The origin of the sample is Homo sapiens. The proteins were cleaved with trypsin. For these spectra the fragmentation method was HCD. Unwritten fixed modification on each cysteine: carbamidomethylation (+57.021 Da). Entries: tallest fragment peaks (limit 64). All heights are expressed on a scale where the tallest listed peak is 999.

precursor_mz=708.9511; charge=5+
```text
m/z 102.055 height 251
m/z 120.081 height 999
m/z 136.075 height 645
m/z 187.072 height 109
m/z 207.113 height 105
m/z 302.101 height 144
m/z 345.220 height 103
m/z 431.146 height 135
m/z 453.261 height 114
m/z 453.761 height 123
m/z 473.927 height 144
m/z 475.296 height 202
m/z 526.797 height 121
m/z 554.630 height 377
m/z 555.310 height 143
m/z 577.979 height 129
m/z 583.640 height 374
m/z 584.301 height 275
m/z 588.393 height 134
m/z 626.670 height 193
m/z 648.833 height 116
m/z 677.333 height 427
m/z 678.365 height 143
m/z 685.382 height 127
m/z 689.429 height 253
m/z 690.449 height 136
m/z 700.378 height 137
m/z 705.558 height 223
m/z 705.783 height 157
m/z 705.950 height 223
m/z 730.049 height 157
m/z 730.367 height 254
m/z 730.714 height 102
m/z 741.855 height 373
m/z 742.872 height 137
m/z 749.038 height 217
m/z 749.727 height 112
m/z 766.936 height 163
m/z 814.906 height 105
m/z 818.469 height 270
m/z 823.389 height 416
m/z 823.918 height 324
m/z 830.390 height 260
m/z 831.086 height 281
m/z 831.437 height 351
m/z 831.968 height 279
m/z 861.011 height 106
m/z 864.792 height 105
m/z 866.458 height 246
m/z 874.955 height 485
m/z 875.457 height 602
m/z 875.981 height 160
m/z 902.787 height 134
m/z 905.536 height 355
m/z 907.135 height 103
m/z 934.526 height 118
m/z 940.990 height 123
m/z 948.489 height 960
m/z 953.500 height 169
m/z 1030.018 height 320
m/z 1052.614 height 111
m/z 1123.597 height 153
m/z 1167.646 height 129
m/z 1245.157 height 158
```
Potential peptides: {"[+42.0106]-RALSSQHQARIEIESFYEGEDFSETLTRAK": "90%"}
PTMs: acetylation on the N-terminus
Monoisotopic mass: 3539.7281 Da
Precursor error: -2.5 ppm
Bond coverage: 14 of 29
Protein: Endoplasmic reticulum chaperone BiP (HSPA5, P11021)
Taxon: Homo sapiens
Precursor neutral mass: 3539.719 Da
Order taken from the database: R1-E12, I13-E14, T27-K30
Identified fragments:
m/z 475.296: y4
m/z 588.393: y5
m/z 689.429: y6
m/z 345.220: y6(2+)
m/z 818.469: y7
m/z 453.261: y8(2+)
m/z 526.797: y9(2+)
m/z 584.301: y10(2+)
m/z 648.833: y11(2+)
m/z 677.333: y12(2+)
m/z 741.855: y13(2+)
m/z 823.389: y14(2+)
m/z 473.927: b12(3+)
m/z 831.437: b14(2+)
m/z 554.630: b14(3+)
m/z 874.955: b15(2+)
m/z 583.640: b15(3+)
m/z 948.489: b16(2+)
m/z 1030.018: b17(2+)
m/z 749.038: b19(3+)
m/z 830.390: b21(3+)
m/z 866.458: b15-NH3(2+)
m/z 705.558: parent-NH3(5+)
m/z 187.072: int. EG
m/z 302.101: int. GED
m/z 102.055: immonium E
m/z 120.081: immonium F
m/z 136.075: immonium Y
m/z 453.761: y8(2+) isotope
m/z 875.457: b15(2+) isotope